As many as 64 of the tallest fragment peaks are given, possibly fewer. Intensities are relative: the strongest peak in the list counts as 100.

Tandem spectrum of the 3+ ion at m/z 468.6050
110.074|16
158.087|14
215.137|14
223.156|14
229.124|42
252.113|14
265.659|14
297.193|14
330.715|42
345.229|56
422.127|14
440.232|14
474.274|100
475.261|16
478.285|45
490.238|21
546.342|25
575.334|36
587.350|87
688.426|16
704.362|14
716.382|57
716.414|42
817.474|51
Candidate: LLHNPLEIEVAR, 99%
Modified residues: none | Mass error: -0.1 ppm | Matched intensity: 65% | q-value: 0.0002 | Protein match: ATP-dependent RNA helicase RhlE (rhlE, P25888) | Residues: 201-212 | Neutral mass: 1402.793 Da | Order taken from the database: L1-N4, V10-R12
Assignments:
345.229,y(3)
474.274,y(4)
587.350,y(5)
716.414,y(6)
478.285,b(4)
575.334,b(5)
688.426,b(6)
817.474,b(7)
229.124,y(4)-NH3^2
252.113,int(HN)
110.074,immonium H

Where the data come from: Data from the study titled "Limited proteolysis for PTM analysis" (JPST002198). Peptides were generated by digestion with trypsin. Acquisition instrument: TripleTOF 5600.